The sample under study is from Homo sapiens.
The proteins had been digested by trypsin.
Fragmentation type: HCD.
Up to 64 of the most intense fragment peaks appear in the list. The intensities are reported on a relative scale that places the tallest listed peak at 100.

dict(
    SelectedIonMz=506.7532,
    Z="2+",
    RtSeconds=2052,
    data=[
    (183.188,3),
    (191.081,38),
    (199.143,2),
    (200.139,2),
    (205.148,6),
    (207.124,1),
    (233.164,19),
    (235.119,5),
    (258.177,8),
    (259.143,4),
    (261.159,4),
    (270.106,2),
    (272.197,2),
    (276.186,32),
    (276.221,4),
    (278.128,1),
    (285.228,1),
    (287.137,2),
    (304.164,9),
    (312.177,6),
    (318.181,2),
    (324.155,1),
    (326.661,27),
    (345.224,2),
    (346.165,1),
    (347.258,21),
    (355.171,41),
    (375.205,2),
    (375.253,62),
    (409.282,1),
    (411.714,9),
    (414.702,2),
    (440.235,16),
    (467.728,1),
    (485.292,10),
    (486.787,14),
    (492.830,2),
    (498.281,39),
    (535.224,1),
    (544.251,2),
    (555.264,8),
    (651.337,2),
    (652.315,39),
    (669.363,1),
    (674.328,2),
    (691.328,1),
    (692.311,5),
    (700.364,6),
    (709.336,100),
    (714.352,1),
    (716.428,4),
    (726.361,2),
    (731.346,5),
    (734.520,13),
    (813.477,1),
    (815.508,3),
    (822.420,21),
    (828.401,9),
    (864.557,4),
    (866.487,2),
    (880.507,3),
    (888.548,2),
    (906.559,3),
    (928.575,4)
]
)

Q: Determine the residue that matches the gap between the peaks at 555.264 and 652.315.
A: The residue mass of proline (P) is 97.053, which matches the gap of 97.051.

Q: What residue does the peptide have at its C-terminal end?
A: It is arginine (R).

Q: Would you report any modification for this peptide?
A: Yes, it carries carbamylation on the N-terminus.

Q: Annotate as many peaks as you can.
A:
312.18 y2
440.24 y3
555.26 y4
652.32 y5
326.66 y5^2
709.34 y6
355.17 y6^2
822.42 y7
411.71 y7^2
191.08 b1
304.16 b2
691.33 y6-H2O
692.31 y6-NH3
346.17 y6-H2O^2
270.11 internal GPD

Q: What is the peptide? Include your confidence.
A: {"[Carbamyl]-FIGPDQHR": "almost certain"}

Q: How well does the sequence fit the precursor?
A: Calculated m/z: 506.7516; error: +3.2 ppm.

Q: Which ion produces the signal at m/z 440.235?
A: m/z 440.235 = y3; the last 3 residues (QHR), charge 1+.

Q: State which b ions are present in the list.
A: b1 and b2.